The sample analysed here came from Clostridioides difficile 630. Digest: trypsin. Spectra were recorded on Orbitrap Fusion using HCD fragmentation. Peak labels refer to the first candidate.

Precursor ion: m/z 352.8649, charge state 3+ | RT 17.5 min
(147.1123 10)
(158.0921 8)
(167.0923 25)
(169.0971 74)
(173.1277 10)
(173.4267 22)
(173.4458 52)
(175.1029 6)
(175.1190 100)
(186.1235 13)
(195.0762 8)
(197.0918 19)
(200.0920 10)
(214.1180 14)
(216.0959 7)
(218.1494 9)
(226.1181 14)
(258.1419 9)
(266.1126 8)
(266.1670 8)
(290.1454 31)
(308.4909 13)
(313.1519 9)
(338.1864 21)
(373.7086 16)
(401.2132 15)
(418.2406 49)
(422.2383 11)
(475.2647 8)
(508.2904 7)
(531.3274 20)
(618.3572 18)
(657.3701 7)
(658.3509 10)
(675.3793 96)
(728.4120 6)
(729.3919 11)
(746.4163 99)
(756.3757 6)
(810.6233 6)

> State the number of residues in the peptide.
Its length is 10 residues.

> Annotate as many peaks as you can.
[(158.0921, "y1-NH3"), (169.0971, "int PA"), (175.1190, "y1"), (186.1235, "a2"), (197.0918, "b2-NH3"), (214.1180, "b2"), (216.0959, "int AGS"), (226.1181, "int PAG"), (266.1670, "y4 2+"), (290.1454, "y2"), (313.1519, "int PAGS"), (373.7086, "y7 2+"), (401.2132, "y3-NH3"), (418.2406, "y3"), (422.2383, "y8 2+"), (531.3274, "y4"), (618.3572, "y5"), (657.3701, "y6-H2O"), (658.3509, "y6-NH3"), (675.3793, "y6"), (728.4120, "y7-H2O"), (729.3919, "y7-NH3"), (746.4163, "y7")]

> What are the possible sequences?
VNPAGSIKDR [99%]

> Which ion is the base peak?
That peak, m/z 175.1190, is y1: the last residue (R), charge 1+.